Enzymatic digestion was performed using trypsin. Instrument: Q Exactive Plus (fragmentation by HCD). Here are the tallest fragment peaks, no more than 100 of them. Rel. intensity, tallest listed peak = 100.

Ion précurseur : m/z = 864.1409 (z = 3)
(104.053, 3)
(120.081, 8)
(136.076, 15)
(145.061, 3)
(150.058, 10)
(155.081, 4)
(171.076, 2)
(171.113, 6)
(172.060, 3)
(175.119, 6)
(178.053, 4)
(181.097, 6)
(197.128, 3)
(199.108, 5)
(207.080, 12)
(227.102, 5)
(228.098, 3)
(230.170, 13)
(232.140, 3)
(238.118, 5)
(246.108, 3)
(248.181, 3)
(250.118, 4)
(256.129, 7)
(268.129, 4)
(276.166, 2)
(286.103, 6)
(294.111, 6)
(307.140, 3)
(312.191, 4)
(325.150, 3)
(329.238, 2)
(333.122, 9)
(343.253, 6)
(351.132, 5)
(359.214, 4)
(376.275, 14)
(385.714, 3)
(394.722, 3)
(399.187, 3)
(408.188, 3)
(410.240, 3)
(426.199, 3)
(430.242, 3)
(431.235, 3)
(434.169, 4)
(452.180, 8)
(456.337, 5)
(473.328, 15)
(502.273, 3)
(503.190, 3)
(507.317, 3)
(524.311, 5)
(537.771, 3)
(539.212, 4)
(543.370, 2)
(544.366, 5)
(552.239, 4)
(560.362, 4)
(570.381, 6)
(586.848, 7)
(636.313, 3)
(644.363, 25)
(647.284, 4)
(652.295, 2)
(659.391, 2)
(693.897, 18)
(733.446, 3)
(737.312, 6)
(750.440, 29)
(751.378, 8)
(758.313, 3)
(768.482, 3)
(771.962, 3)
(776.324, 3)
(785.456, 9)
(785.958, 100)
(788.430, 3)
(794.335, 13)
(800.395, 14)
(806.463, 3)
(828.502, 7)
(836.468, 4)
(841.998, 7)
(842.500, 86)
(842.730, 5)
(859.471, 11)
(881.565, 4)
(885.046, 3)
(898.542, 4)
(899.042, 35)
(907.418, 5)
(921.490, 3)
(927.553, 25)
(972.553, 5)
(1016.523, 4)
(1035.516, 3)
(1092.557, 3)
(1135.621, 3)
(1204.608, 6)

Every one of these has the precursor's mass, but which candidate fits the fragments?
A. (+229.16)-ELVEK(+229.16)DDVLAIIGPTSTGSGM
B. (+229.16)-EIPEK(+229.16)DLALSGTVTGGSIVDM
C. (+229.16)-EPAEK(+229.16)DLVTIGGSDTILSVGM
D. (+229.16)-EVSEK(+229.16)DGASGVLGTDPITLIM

(+229.16)-ELVEK(+229.16)DDVLAIIGPTSTGSGM (A). b and y ions that find a matching peak: 18 for A, 3 for B, 4 for C and 2 for D.

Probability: 99%
Ion assignments: {"150.058": "y1", "207.080": "y2", "294.111": "y3", "351.132": "y4", "452.180": "y5", "539.212": "y6", "737.312": "y8", "794.335": "y9", "907.418": "y10", "359.214": "b1", "586.848": "b6^2", "644.363": "b7^2", "693.897": "b8^2", "750.440": "b9^2", "785.958": "b10^2", "842.500": "b11^2", "899.042": "b12^2", "927.553": "b13^2", "333.122": "y4-18", "434.169": "y5-18", "776.324": "y9-18", "543.370": "a3", "145.061": "int. GS", "155.081": "int. GP", "171.113": "int. IG", "181.097": "int. PT-18", "199.108": "int. PT", "228.098": "int. STG-18", "238.118": "int. GPT-18", "246.108": "int. STG", "256.129": "int. GPT", "104.053": "immonium M", "230.170": "tag ion"}